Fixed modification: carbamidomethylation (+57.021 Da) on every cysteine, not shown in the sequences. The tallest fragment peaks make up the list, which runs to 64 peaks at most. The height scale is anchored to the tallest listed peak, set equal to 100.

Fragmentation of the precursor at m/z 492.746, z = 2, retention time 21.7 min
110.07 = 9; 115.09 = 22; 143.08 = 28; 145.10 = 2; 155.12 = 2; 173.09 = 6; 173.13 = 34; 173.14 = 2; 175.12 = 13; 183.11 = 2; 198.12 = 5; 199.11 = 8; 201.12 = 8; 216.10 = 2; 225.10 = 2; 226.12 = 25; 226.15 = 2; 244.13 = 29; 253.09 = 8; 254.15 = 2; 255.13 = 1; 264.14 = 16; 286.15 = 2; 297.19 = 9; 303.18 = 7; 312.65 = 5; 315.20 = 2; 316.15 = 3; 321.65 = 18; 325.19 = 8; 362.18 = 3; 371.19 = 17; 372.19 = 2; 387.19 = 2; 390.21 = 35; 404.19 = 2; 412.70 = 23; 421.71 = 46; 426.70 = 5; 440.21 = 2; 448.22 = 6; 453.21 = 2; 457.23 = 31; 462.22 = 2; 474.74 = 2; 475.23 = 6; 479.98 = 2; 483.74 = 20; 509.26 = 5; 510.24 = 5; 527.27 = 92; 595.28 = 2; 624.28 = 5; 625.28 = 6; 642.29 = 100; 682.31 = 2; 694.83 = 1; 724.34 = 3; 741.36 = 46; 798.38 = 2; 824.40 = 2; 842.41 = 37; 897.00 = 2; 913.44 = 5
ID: AATVDHSQR
Reliability: 0.99
Lower-ranked matches: none
PTMs: none; Calculated mass: 983.4785 Da; Precursor neutral mass: 983.477 Da
Ion assignments: 175.12 y1, 303.18 y2, 390.21 y3, 527.27 y4, 264.14 y4++, 642.29 y5, 321.65 y5++, 741.36 y6, 371.19 y6++, 842.41 y7, 421.71 y7++, 913.44 y8, 457.23 y8++, 143.08 b2, 244.13 b3, 595.28 b6, 682.31 b7, 286.15 y2-NH3, 509.26 y4-H2O, 510.24 y4-NH3, 255.13 y4-H2O++, 624.28 y5-H2O, 312.65 y5-H2O++, 724.34 y6-NH3, 362.18 y6-H2O++, 824.40 y7-H2O, 412.70 y7-H2O++, 448.22 y8-H2O++, 226.12 b3-H2O, 325.19 b4-H2O, 440.21 b5-H2O, 115.09 a2, 483.74 precursor-H2O++, 145.10 internal-AT-CO, 173.09 internal-AT, 173.13 internal-TV-CO, 183.11 internal-TV-H2O, 201.12 internal-TV, 216.10 internal-SQ, 225.10 internal-HS, 253.09 internal-DH, 316.15 internal-TVD, 387.19 internal-ATVD, 110.07 imm(H)

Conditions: Sample: Homo sapiens. Fragmentation: HCD.